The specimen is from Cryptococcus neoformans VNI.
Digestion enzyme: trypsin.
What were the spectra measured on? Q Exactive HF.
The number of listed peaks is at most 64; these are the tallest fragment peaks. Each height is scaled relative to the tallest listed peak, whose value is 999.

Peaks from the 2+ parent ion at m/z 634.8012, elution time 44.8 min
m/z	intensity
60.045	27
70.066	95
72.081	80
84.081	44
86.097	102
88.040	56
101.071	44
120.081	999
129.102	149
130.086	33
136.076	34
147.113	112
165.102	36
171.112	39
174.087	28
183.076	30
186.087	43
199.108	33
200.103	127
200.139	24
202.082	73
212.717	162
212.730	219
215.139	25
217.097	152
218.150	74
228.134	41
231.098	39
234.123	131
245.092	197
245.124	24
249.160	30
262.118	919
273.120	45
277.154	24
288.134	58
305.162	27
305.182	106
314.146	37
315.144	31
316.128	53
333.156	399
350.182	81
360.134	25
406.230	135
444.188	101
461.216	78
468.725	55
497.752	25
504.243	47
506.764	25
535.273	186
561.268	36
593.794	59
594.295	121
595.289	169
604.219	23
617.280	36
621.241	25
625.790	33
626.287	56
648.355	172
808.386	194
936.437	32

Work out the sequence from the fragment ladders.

Precursor at m/z 634.8012 and 2+, hence neutral mass 1267.588 Da.

Reading the y ions from the C-terminus, with water plus a proton (19.018) as the start:
y1 147.113: +128.095 = K
y2 218.150: +71.037 = A
y3 305.182: +87.032 = S
y4 406.230: +101.048 = T
y5 535.273: +129.043 = E
y6 648.355: +113.082 = L/I
y7 808.386: +160.031 = C(+57.02)
y8 936.437: +128.051 = Q
The gap from the last y ion to the whole peptide (MH+) is 332.16, which corresponds to an unresolved gap

Starting from a proton (1.007), the b series reads from the N-terminus:
b2 262.118: +261.111 = a gap, perhaps F + N
b3 333.156: +71.038 = A
b4 461.216: +128.060 = Q
b5 621.241: +160.025 = C(+57.02)

Together the steps give (261.111 Da)AQC(+57.02)LETSAK, with each open stretch written as its mass. L = Leu or Ile.

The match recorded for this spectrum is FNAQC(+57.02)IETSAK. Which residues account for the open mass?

- FN: calculated 261.111, observed 261.111
The whole peptide comes to 1267.587 Da, against 1267.588 measured.

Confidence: 99%
Fragment annotation: 60.045 = imm S, 84.081 = imm K-NH3, 86.097 = imm L/I, 101.071 = imm Q, 120.081 = imm F, 129.102 = y1-H2O, 130.086 = y1-NH3, 147.113 = y1, 186.087 = internal-NA, 200.103 = internal-AQ, 200.139 = y2-H2O, 218.150 = y2, 231.098 = internal-ET, 234.123 = a2, 245.092 = b2-NH3, 262.118 = b2, 305.162 = a3, 305.182 = y3, 314.146 = internal-NAQ, 315.144 = b3-H2O, 316.128 = b3-NH3, 333.156 = b3, 360.134 = internal-AQC(+57.02), 406.230 = y4, 444.188 = b4-NH3, 461.216 = b4, 468.725 = y8++, 504.243 = y9++, 535.273 = y5, 561.268 = y10++, 604.219 = b5-NH3, 621.241 = b5, 625.790 = precursor-H2O++, 626.287 = precursor-NH3++, 648.355 = y6, 808.386 = y7, 936.437 = y8